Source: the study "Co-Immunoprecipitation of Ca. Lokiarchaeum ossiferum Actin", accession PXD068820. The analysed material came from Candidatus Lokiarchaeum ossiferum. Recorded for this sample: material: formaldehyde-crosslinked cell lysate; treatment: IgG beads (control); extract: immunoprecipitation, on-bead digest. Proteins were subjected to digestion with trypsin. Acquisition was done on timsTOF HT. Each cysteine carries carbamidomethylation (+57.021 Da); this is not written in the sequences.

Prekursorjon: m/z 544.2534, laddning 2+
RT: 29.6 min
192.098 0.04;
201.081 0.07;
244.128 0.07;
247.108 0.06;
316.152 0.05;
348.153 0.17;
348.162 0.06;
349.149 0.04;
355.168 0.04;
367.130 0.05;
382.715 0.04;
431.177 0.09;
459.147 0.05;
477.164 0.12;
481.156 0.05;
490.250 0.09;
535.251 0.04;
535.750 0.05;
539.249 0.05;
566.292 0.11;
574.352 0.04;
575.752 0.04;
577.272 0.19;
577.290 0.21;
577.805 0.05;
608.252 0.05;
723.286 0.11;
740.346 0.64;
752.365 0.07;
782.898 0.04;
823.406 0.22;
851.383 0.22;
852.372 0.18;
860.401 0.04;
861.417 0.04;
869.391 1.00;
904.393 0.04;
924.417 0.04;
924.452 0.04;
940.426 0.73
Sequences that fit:
  FAEYSDLDK, very strong, 99%
Formula: C49H70N10O18; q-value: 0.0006; Source protein: GTPase (NEF87_004676, A0ABY6I0P9); Protein positions: 178-186; Taxon: Candidatus Lokiarchaeum; Residues the ladder does not order: D6-K9
Ion assignments: y4 (490.250) | y5 (577.290) | y6 (740.346) | y7 (869.391) | y8 (940.426) | b3 (348.153) | y2-H2O (244.128) | y7-H2O (851.383) | y7-NH3 (852.372) | p-H2O++ (535.251) | SDL internal (316.152) | SDLD internal (431.177) | p-H2O++ isotope (535.750)